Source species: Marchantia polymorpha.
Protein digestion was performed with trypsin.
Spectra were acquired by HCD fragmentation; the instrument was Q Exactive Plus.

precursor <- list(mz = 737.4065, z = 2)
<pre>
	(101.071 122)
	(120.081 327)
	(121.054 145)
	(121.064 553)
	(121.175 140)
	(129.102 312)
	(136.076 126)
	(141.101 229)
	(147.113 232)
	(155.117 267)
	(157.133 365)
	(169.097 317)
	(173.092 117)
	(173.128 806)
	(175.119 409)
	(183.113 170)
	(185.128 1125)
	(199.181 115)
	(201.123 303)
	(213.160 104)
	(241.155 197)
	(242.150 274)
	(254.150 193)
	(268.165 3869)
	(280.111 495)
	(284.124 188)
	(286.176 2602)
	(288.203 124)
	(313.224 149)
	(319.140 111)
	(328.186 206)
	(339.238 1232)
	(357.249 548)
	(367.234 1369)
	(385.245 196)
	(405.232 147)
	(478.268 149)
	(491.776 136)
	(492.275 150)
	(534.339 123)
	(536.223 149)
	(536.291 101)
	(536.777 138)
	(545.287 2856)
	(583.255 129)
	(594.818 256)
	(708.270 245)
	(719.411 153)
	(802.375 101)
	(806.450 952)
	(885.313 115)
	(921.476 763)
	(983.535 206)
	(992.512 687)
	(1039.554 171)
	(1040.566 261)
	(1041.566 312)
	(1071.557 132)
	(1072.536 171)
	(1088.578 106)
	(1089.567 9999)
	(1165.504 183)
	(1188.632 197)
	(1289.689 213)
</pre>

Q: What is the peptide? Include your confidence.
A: {"LATVPAN[+0.9840]SGQFVIR": "99%"}

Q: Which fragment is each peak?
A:
imm Q	101.071
imm F	120.081
int. PA-CO	141.101
a2	157.133
int. PA	169.097
int. AT	173.092
int. TV-CO	173.128
y1	175.119
int. TV-H2O	183.113
b2	185.128
int. TV	201.123
int. VI	213.160
b3-H2O	268.165
int. PAN[+0.9840]	284.124
b3	286.176
y2	288.203
a4	357.249
b4-H2O	367.234
b4	385.245
y4	534.339
y10-NH3++	536.777
y10++	545.287
y11++	594.818
y6	719.411
y7	806.450
y8	921.476
y9	992.512
y10-H2O	1071.557
y10-NH3	1072.536
y10	1089.567
y11	1188.632
y12	1289.689

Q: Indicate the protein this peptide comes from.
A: FAS1 domain-containing protein (AXG93_4587s1020, A0A176WN94), residues 60 to 73 (shared; other genes: 1).

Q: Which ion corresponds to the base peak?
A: The ion y10 accounts for m/z 1089.567: the last 10 residues (PANSGQFVIR), charge 1+.

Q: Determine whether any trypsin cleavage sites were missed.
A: Zero missed sites.

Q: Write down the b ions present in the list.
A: b2, b3 and b4.